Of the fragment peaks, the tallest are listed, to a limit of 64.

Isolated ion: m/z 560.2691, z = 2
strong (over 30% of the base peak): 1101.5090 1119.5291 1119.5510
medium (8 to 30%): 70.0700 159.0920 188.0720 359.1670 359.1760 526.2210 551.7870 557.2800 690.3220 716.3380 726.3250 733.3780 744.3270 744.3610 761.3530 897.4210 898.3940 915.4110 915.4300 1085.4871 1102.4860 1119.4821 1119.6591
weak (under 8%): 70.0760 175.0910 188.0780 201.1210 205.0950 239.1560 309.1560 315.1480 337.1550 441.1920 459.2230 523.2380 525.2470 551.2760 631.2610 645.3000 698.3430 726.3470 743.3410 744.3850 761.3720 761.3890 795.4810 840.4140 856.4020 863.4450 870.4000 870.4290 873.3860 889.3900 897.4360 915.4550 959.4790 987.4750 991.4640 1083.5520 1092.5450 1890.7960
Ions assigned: y1 +W at 205.0950, y3 +PG at 359.1670, y6 +RFA at 733.3780, y8 +EE at 991.4640, b5 at 690.3220, b6 +A at 761.3530, b8 +PG at 915.4300, y6-17 at 716.3380, b4-18 at 525.2470, b4-17 at 526.2210, b5-17^2 at 337.1550, b6-18 at 743.3410, b6-17 at 744.3270, b7-18 at 840.4140, b8-18 at 897.4210, b8-17 at 898.3940, immonium W at 159.0920
Peptide call: QEERFAPGW
Assignment confidence: very strong
Modifications: none
Calculated monoisotopic mass: 1118.5145 Da
Precursor mass error: +8.2 ppm
Intensity explained: 26%
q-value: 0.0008
Protein: RNA-binding protein 6 (RBM6, P78332)
Location: 18-26
Taxon: Homo sapiens
Measured neutral mass: 1118.524 Da

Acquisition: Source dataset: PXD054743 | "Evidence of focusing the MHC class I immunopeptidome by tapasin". Organism of origin: Homo sapiens. The study asks whether the peptide-editing chaperone tapasin focuses the MHC class I peptide repertoire toward high-affinity ligands. MHC class I peptides were eluted from 721.220 cells engineered to express tapasin and one of three closely related allomorphs: HLA-B*44:02 (tapasin dependent), HLA-B*44:05 (tapasin independent) or HLA-B*44:05 W147A (tapasin dependent). The peptides of each line were fractionated into pools and analysed by mass spectrometry. Sample conditions: strain: LCL 721.220; material: B-lymphoblast cell line; genotype: HLA-B*44:02 with tapasin; extract: MHC class I immunoaffinity purified peptides, acid eluted; fraction: 8. The spectra come from peptides that were not subjected to protease digestion. Instrument = TripleTOF 5600.